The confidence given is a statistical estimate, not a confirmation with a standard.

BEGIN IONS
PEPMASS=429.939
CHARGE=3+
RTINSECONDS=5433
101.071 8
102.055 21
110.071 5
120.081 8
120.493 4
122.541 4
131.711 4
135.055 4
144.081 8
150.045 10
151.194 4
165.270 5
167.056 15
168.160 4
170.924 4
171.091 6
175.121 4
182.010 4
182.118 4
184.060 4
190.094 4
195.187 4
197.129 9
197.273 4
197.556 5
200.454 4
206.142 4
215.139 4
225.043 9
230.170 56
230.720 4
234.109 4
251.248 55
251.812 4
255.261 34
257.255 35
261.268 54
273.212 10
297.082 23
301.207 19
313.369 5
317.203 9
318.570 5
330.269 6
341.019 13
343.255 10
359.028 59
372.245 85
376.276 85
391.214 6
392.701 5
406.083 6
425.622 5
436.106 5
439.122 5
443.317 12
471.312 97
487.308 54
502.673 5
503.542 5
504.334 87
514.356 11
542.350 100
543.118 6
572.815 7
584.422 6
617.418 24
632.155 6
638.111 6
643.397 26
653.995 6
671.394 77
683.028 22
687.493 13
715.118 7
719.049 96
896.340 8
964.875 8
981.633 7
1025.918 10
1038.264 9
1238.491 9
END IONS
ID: [+229.1629]-AAVAELQK[+229.1629]
Posterior probability: 99%
Theoretical neutral mass: 1286.7964 Da | Intensity explained: 51% | Backbone bonds with an ion: 7 of 7 | Order not shown by the fragments: none
What each peak is: Imm-Q (101.071) | Imm-E (102.055) | tag ion (230.170) | a1 (273.212) | b1 (301.207) | b2 (372.245) | y1 (376.276) | a3 (443.317) | b3 (471.312) | y2-17 (487.308) | y2 (504.334) | a4 (514.356) | b4 (542.350) | y3 (617.418) | a5 (643.397) | b5 (671.394)

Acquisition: organism=Mytilus galloprovincialis. Enzymatic digestion was performed using trypsin. Spectra from LTQ Orbitrap Elite.